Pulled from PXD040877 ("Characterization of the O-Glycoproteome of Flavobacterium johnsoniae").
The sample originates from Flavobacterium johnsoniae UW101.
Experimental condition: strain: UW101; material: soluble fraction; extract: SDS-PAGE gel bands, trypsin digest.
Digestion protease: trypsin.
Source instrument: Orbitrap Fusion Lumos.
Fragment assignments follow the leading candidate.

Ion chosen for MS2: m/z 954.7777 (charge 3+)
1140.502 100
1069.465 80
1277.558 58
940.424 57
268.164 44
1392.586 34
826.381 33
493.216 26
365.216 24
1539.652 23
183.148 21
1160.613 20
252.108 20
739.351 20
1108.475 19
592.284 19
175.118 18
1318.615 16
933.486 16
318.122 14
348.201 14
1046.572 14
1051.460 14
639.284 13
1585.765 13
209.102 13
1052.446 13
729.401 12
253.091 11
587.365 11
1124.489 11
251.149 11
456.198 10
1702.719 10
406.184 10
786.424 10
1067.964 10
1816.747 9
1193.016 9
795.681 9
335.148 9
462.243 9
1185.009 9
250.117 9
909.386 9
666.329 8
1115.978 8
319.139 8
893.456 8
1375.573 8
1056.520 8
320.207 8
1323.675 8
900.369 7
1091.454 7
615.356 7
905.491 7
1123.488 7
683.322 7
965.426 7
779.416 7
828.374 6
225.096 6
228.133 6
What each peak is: 175.118 y1 +R, 335.148 y2 +C[Carbamidomethyl], 406.184 y3 +A, 493.216 y4 +S, 592.284 y5 +V, 739.351 y6 +F, 826.381 y7 +S, 940.424 y8 +N, 1069.465 y9 +E, 1140.502 y10 +A, 1277.558 y11 +H, 639.284 y11^2, 1392.586 y12 +D, 1539.652 y13 +F, 1702.719 y14 +Y, 1816.747 y15 +N, 965.426 y16^2 +L, 1124.489 y19^2 +NGF, 1193.016 y20^2 +H, 268.164 b3 +[Delta:H(2)C(2)]-AGL, 365.216 b4 +P, 615.356 b6 +LH, 729.401 b7 +N, 786.424 b8 +G, 933.486 b9 +F, 1046.572 b10 +L, 1160.613 b11 +N, 1323.675 b12 +Y, 1585.765 b14 +FD, 318.122 y2-NH3, 1051.460 y9-H2O, 1052.446 y9-NH3, 900.369 y15-NH3^2, 1115.978 y19-NH3^2, 587.365 a6, 905.491 a9, 209.102 internal HA, 225.096 internal DH-CO, 228.133 internal LN, 251.149 internal LH, 252.108 internal HN, 253.091 internal DH, 319.139 internal NGF, 348.201 internal PLH, 456.198 internal HNGF, 462.243 internal PLHN, 666.329 internal PLHNGF
ID: [Delta:H(2)C(2)]-AGLPLHNGFLNYFDHAENSFVSAC[Carbamidomethyl]R
Confidence: 90%
Modifications: an acetaldehyde adduct on the N-terminus and carbamidomethylation on C24; Error: -8.1 ppm; Matched intensity: 85%; Bond coverage: 22 of 24; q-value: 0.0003; Source protein: Uracil phosphoribosyltransferase (upp, A5FL52); Precursor neutral mass: 2861.311 Da